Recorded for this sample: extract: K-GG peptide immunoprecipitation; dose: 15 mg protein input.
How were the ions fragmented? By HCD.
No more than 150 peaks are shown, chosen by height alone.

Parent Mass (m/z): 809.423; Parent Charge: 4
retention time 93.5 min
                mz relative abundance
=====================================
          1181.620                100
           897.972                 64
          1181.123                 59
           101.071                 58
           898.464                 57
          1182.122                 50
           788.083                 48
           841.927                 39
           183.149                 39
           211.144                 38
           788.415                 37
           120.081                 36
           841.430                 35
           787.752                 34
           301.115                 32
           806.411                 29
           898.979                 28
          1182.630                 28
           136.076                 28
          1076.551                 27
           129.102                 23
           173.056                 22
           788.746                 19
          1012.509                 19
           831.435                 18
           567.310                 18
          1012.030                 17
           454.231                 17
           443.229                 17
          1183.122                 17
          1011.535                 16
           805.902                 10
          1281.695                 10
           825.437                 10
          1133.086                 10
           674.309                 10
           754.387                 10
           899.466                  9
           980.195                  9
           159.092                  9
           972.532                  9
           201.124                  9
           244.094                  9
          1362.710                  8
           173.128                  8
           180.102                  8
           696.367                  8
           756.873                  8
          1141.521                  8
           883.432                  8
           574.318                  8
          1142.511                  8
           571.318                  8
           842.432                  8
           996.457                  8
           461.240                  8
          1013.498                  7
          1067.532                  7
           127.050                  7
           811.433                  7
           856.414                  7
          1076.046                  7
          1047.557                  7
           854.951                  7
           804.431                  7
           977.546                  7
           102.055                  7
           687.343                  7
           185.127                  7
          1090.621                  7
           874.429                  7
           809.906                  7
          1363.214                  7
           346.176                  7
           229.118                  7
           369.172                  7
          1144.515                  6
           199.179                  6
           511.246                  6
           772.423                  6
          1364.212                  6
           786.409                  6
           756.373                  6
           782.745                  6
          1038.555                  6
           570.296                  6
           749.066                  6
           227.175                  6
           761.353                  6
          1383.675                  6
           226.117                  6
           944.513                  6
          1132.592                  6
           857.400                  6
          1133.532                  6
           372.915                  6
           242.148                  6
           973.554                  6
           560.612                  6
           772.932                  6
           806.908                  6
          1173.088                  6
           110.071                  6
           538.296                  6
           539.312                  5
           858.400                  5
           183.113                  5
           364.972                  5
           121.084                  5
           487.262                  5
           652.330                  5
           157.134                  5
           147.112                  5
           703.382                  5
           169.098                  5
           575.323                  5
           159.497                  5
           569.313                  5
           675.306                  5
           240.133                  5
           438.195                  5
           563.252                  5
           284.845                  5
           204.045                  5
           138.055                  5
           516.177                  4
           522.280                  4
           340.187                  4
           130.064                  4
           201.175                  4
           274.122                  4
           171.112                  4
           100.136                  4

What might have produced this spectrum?
* GDQPLYSIPIENILAVEKLEEESFKMKN, probability 99%

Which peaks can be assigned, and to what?
- immonium Q, 101.071
- immonium E, 102.055
- immonium F, 120.081
- immonium F 13C, 121.084
- immonium Y, 136.076
- b2, 173.056
- b3, 301.115
- internal PIE, 340.187
- internal DQPL, 454.231
- internal PLYS, 461.240
- b5, 511.246
- internal PIENI, 567.310
- b6, 674.309
- y6, 754.387
- y12^2+, 756.373
- y12^2+ 13C, 756.873
- b7, 761.353
- y20^3+, 787.752
- y20^3+ 13C, 788.083
- y20^3+ 13C2, 788.415
- y20^3+ 13C3, 788.746
- y13^2+, 805.902
- y21^3+, 825.437
- y14^2+, 841.430
- y14^2+ 13C, 841.927
- y14^2+ 13C2, 842.432
- b8-H2O, 856.414
- b8-NH3, 857.400
- b8-NH3 13C, 858.400
- b8, 874.429
- y7, 883.432
- y15^2+, 897.972
- y17^2+, 1011.535
- y17^2+ 13C, 1012.030
- b19-H2O^2+, 1038.555
- b19^2+, 1047.557
- b10-NH3, 1067.532
- y18^2+, 1076.046
- y19^2+, 1132.592
- y19^2+ 13C, 1133.086
- y9, 1141.521
- y20^2+, 1181.123
- y20^2+ 13C, 1181.620
- y20^2+ 13C2, 1182.122
- y20^2+ 13C3, 1182.630
- y23^2+, 1362.710
- y23^2+ 13C, 1363.214

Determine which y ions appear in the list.
y6, y7, y9, y12, y13, y14, y15, y17, y18, y19, y20, y21 and y23.

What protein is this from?
Ras GTPase-activating protein 3 (RASA3, Q14644), residues 617 to 644.